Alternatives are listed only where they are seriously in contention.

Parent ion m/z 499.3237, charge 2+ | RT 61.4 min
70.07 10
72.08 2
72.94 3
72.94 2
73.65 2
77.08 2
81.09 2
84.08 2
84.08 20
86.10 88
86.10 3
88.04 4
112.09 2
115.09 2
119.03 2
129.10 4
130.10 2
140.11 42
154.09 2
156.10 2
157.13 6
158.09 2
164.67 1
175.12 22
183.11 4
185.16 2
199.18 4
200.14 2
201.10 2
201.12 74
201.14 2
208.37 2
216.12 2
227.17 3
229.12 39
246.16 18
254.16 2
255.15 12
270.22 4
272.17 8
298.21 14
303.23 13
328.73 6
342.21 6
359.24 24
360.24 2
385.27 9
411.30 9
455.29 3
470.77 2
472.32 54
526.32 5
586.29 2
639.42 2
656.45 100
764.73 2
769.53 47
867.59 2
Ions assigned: 175.12 = y1 +R, 246.16 = y2 +A, 359.24 = y3 +L, 472.32 = y4 +L, 656.45 = y5 +K[Propionyl], 328.73 = y5++, 769.53 = y6 +I, 385.27 = y6++, 229.12 = b2 +DL, 342.21 = b3 +I, 526.32 = b4 +K[Propionyl], 639.42 = b5 +L, 158.09 = y1-NH3, 455.29 = y4-NH3, 88.04 = a1, 201.12 = a2, 199.18 = int(LI-CO), 227.17 = int(LI), 270.22 = int(IK[Propionyl]-CO), 298.21 = int(IK[Propionyl]), 411.30 = int(LIK[Propionyl]), 86.10 = L/I immonium, 112.09 = R-NH3 immonium
Top hit: DLIK[Propionyl]LLAR, very likely
Mods: propionylation on K4 | Molecular formula: C46H84N12O12 | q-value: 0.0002 | Source protein: KRR1 small subunit processome component homolog (KRR1, Q13601) | Species: Homo sapiens | Observed mass: 996.633 Da | Stretches of unproven order: D1-L2

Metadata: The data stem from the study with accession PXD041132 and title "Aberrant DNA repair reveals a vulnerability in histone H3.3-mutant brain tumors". The material is from Homo sapiens. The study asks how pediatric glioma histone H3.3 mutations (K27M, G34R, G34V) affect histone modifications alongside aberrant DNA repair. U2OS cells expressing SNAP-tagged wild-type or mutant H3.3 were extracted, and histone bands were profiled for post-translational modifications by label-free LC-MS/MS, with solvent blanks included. Digestion was done with trypsin. Acquisition details: instrument Q Exactive HF, fragmentation HCD.